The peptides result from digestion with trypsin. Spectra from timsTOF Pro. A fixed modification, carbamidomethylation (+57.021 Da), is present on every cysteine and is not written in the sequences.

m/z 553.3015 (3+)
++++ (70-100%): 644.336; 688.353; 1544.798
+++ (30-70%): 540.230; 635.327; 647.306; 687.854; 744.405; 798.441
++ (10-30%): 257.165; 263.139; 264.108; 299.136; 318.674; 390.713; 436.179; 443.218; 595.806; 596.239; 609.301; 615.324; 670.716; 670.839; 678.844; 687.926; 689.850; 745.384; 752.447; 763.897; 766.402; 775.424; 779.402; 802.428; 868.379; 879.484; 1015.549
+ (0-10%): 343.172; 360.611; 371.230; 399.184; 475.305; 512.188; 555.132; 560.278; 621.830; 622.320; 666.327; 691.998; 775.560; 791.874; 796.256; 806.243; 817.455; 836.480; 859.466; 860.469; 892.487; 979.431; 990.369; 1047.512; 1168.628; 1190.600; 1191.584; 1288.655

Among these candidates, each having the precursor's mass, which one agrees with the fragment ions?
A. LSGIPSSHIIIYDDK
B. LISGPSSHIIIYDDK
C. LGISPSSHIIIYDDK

Option: C; peptide: LGISPSSHIIIYDDK.

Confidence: high
Peak labels: b4 371.230; y4 540.230; y10++ 595.806; y11-H2O++ 635.327; y11++ 644.336; y12-H2O++ 678.844; y12++ 687.854; y13++ 744.405; y14-H2O++ 763.897; y6 766.402; b8 779.402; y7 879.484; b9 892.487; y10 1190.600; y14 1544.798